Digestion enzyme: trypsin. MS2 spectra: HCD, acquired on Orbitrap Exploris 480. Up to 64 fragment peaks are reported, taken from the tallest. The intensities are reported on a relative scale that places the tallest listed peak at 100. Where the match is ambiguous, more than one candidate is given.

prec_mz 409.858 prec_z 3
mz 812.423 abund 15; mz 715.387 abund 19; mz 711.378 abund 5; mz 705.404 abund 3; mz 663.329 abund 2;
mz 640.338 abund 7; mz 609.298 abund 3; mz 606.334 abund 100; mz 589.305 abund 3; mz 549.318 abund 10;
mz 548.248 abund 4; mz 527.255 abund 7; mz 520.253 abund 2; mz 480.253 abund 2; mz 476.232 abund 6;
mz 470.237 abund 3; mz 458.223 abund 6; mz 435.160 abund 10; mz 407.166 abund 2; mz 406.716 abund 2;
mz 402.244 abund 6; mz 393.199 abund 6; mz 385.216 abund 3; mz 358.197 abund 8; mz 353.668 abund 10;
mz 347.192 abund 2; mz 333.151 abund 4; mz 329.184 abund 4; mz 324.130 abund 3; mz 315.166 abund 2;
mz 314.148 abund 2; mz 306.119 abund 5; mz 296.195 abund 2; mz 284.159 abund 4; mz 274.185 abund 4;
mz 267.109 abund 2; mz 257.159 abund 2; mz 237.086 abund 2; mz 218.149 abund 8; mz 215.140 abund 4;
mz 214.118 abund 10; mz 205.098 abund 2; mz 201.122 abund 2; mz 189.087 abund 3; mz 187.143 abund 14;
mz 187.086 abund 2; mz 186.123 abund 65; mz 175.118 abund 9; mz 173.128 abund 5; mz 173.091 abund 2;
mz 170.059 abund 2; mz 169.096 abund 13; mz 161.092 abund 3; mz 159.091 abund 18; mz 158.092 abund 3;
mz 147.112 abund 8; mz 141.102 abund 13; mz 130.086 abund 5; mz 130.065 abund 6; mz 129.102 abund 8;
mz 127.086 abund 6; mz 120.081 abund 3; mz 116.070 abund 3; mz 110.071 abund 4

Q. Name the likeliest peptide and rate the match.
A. EGHELWEEAK (prob. 99%)

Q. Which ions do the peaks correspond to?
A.
- y1 +K, 147.112
- y2 +A, 218.149
- y3 +E, 347.192
- y4 +E, 476.232
- b3 +EGH, 324.130
- y1-18, 129.102
- y1-17, 130.086
- y2-17, 201.122
- y3-18, 329.184
- y4-18, 458.223
- b3-18, 306.119
- b4-18, 435.160
- b5-18, 548.248
- imm. H, 110.071
- imm. W, 159.091

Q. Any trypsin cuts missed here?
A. No, none.

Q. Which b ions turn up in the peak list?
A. b3.